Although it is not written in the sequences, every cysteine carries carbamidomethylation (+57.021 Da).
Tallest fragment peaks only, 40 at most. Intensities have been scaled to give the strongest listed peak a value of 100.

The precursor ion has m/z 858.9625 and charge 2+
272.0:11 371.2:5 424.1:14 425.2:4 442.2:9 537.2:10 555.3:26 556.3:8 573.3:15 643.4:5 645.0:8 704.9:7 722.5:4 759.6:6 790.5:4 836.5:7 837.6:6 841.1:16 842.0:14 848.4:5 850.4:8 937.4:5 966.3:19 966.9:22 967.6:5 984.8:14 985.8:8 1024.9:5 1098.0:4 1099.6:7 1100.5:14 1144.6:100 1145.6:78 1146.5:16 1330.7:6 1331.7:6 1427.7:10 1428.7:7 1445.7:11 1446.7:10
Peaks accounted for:
y2: 272.0
y3: 371.2
y8: 848.4
y11: 1144.6
y13: 1330.7
y14(2+): 722.5
b15: 1445.7
b6-H2O: 555.3
b15-H2O: 1427.7
y5 or b6: 573.3
y11 iso1: 1145.6
y13 iso1: 1331.7
b15 iso1: 1446.7
Possible sequences: {"SSVLSVPQASSTTTVPR": "very likely"}
PTMs: none; Molecular formula: C72H125N21O27; Precursor mass error: +3.0 ppm; Matched intensity: 53%; Bonds covered: 6 of 16; Species: Chlamydomonas reinhardtii; Observed mass: 1715.910 Da; Stretches of unproven order: S1-V3, S5-V6, P7-A9, S10-T14, P16-R17

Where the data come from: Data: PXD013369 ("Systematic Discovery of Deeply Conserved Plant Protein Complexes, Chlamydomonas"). Sample from Chlamydomonas reinhardtii. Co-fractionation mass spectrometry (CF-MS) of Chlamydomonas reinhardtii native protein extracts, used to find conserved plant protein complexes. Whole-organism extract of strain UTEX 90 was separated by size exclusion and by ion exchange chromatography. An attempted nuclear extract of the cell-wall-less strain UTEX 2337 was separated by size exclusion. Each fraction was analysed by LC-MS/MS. Digest: trypsin. Fragment masses are of low resolution, good to about 0.5 m/z.